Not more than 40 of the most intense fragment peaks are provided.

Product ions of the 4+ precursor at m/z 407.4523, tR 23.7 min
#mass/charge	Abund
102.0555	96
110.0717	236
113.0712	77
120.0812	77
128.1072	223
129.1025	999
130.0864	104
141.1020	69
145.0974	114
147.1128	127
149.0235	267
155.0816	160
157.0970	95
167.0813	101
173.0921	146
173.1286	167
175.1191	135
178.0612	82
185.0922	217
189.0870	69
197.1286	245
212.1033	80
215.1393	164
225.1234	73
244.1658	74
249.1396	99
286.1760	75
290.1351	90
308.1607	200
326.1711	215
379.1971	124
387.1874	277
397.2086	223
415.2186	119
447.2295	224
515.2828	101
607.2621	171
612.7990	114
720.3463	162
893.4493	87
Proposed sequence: [Carbamidomethyl]-VTPNLMGHLC[Carbamidomethyl]GNTR
ID confidence: 35%
Other possibilities: nothing close
Precursor neutral mass: 1625.780 Da
Annotated peaks: 110.0717 [imm(H)] | 129.1025 [a1+] | 157.0970 [b1+] | 175.1191 [y1+] | 447.2295 [y4+] | 607.2621 [y5+] | 720.3463 [y6+]

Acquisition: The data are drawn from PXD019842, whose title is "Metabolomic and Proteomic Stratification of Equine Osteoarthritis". The sample material stems from Equus caballus. Recorded for this sample: material: synovial fluid; extract: native (no depletion). The proteins had been digested by trypsin. MS instrument: Q Exactive.